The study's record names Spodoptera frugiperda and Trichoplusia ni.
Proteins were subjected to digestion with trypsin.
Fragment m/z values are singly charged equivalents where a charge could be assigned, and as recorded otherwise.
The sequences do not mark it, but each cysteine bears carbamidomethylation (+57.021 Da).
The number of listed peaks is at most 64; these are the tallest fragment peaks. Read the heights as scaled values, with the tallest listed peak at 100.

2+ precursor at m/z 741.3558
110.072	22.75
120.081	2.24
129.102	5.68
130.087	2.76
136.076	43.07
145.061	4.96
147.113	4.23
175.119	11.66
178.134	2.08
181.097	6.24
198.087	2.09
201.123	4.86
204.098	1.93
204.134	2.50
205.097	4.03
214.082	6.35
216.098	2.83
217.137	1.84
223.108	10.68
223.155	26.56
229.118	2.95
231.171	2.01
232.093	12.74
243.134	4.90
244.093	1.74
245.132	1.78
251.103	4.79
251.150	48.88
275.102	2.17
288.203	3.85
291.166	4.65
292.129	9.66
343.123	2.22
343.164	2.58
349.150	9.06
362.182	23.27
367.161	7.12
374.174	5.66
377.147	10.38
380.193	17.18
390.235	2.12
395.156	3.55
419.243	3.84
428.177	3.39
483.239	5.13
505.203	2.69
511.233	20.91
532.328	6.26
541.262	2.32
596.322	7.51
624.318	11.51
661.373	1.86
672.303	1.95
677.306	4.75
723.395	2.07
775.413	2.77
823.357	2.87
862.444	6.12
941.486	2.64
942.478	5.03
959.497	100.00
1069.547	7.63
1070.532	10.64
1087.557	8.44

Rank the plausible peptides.
SGSYQPSNELMLR (prob. 99%)

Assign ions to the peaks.
136.076: Y immonium, 145.061: b2, 175.119: y1, 204.098: a3, 214.082: b3-H2O, 216.098: internal-NE-CO, 217.137: internal-LM-CO, 223.108: internal-SY-CO, 232.093: b3, 243.134: internal-EL, 244.093: internal-NE, 245.132: internal-LM, 251.103: internal-SY, 288.203: y2, 292.129: internal-YQ, 367.161: a4, 374.174: internal-ELM, 377.147: b4-H2O, 395.156: b4, 419.243: y3, 428.177: internal-PSNE, 505.203: b5-H2O, 532.328: y4, 541.262: internal-PSNEL, 661.373: y5, 672.303: internal-PSNELM, 775.413: y6, 862.444: y7, 941.486: y8-H2O, 942.478: y8-NH3, 959.497: y8, 1069.547: y9-H2O, 1070.532: y9-NH3, 1087.557: y9

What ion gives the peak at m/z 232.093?
That peak, m/z 232.093, is b3: the first 3 residues (SGS), charge 1+.